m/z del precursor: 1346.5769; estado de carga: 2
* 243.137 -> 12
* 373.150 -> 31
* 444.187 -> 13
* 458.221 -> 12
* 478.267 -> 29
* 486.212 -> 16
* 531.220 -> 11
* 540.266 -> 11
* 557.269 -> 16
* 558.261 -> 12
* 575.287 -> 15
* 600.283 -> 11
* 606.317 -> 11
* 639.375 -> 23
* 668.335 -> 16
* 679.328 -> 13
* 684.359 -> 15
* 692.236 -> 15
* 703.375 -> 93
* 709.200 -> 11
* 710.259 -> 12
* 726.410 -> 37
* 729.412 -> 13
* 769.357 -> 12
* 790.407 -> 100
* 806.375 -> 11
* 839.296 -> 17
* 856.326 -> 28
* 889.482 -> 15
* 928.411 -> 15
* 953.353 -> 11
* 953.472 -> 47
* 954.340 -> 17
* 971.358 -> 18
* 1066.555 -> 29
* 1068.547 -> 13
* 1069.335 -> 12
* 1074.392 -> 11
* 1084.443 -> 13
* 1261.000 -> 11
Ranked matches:
1) LENEGS[Phospho]DEDIETDVLYSPQM[Oxidation]ALK	0.95
PTMs: phosphorylation on S6 and oxidation on M20; Chemical formula: C110H175N26O48PS; Calculated mass: 2691.1510 Da; Explained intensity: 67%; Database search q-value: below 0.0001; Taxon: Homo sapiens; Precursor neutral mass: 2691.139 Da
Fragment annotation: 478.267 [y4+] | 606.317 [y5+] | 703.375 [y6+] | 790.407 [y7+] | 953.472 [y8+] | 1066.555 [y9+] | 243.137 [b2+] | 486.212 [b4+] | 1069.335 [b9+] | 639.375 [y6-CH4SO+] | 726.410 [y7-CH4SO+] | 692.236 [b6-H2O+] | 856.326 [b8-H3PO4+] | 971.358 [b9-H3PO4+] | 1084.443 [b10-H3PO4+] | 458.221 [a4+] | 373.150 [PQM[Oxidation] internal] | 444.187 [PQM[Oxidation]A internal] | 557.269 [PQM[Oxidation]AL internal]

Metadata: Sample: Homo sapiens. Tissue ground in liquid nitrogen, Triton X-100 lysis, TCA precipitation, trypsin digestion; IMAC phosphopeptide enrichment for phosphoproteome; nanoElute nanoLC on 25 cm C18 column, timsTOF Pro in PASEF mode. The peptides result from digestion with trypsin.